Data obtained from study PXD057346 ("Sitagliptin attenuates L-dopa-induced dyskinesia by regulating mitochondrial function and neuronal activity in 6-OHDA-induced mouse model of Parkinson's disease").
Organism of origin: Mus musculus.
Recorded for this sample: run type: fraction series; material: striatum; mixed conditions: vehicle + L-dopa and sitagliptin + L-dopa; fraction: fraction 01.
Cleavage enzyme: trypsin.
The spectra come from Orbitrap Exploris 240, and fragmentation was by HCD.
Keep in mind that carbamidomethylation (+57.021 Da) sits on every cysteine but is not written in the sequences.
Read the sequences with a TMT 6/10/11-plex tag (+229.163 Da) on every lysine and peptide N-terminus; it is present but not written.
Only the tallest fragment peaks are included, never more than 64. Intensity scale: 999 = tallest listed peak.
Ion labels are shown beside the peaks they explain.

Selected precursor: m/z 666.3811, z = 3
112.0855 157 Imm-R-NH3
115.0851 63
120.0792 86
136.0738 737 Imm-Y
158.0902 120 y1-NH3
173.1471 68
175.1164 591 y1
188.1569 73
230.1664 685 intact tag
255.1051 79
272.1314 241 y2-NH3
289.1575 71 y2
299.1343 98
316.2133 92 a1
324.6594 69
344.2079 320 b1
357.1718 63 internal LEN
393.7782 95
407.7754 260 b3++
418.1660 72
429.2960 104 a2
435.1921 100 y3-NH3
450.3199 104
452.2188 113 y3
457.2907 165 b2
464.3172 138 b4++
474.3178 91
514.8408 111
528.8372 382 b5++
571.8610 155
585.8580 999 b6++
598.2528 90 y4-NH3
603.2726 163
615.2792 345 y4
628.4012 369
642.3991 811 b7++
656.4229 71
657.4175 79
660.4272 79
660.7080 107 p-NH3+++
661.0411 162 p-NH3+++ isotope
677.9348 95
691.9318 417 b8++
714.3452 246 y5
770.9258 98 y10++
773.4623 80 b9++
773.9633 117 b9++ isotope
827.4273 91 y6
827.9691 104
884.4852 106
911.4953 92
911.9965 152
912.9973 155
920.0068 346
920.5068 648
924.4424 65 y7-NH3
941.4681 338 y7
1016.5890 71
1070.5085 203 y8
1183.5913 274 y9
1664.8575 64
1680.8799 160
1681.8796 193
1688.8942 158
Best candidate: NLKLENLVYYNR (prob. 99%)
PTMs: only the fixed ones
Chemical formula: C86[13C]8H151N21[15N]2O24
Monoisotopic mass: 1996.1511 Da
Precursor mass error: -14.8 ppm
Bonds covered: 11 of 11
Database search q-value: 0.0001
From protein: CaM kinase-like vesicle-associated protein (Camkv, Q3UHL1)
Protein's organism: Mus musculus
Residues whose order the peaks leave open: none